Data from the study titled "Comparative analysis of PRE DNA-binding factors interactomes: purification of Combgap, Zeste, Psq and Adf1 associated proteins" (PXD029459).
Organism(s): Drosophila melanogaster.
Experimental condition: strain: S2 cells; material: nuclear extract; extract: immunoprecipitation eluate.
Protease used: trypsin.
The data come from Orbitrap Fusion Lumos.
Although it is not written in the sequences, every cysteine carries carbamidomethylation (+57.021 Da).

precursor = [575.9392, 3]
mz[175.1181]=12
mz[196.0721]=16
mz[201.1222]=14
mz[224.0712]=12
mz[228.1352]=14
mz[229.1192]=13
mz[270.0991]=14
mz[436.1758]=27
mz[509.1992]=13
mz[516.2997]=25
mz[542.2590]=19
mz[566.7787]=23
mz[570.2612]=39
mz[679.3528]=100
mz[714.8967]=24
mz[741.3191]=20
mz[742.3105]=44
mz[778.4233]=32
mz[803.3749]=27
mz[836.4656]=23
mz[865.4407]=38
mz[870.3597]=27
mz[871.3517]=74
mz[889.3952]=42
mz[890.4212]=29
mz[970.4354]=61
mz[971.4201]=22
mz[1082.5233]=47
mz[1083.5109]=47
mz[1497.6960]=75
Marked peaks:
y7+: 871.3517
y8+: 970.4354
y9+: 1083.5109
y6+: 742.3105
y4+: 570.2612
y7++: 436.1758
y13-NH3++: 741.3191
y9++: 542.2590
b2+: 228.1352
y1+: 175.1181
Suggested sequence: VQDNSVLVEGN(deam)HEER
Certainty: high, 98%
Next best: none
Mods: deamidation on N11
Formula: C70H112N22O29
Error: -0.5 ppm
Bond coverage: 7 of 14
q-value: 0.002
From protein: Heat shock protein 23 (Hsp23, P02516)
Species: Drosophila melanogaster
Precursor neutral mass: 1724.796 Da